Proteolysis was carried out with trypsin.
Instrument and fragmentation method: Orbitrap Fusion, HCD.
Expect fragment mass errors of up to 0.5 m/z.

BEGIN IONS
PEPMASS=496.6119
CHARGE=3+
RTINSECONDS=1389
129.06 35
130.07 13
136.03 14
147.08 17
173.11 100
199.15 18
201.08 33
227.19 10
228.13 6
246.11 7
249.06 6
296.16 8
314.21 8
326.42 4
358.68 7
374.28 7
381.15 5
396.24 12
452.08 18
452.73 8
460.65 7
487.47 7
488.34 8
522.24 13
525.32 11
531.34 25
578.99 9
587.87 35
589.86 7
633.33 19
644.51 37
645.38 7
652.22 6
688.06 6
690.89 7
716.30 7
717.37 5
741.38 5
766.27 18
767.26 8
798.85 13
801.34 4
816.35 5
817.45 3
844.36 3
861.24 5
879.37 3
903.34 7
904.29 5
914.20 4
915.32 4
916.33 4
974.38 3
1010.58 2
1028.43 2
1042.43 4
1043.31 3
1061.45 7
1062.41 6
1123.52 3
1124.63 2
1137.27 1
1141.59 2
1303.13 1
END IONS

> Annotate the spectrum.
147.08 -> y1; 246.11 -> y2; 374.28 -> y3; 652.22 -> y5; 766.27 -> y7; 903.34 -> y8; 452.08 -> y8 2+; 974.38 -> y9; 1061.45 -> y10; 531.34 -> y10 2+; 587.87 -> y11 2+; 644.51 -> y12 2+; 201.08 -> b2; 314.21 -> b3; 129.06 -> y1-H2O; 522.24 -> y10-H2O 2+; 578.99 -> y11-H2O 2+; 173.11 -> a2; 136.03 -> imm Y; 767.26 -> y7 M+1; 904.29 -> y8 M+1

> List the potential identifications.
SLLLSAHGGYDKVK (0.99)

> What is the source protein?
Enoyl reductase (ER) domain-containing protein (XELAEV_18043844mg, A0A974BXQ3), residues 75 to 88 (not unique: other genes encoding it, 1).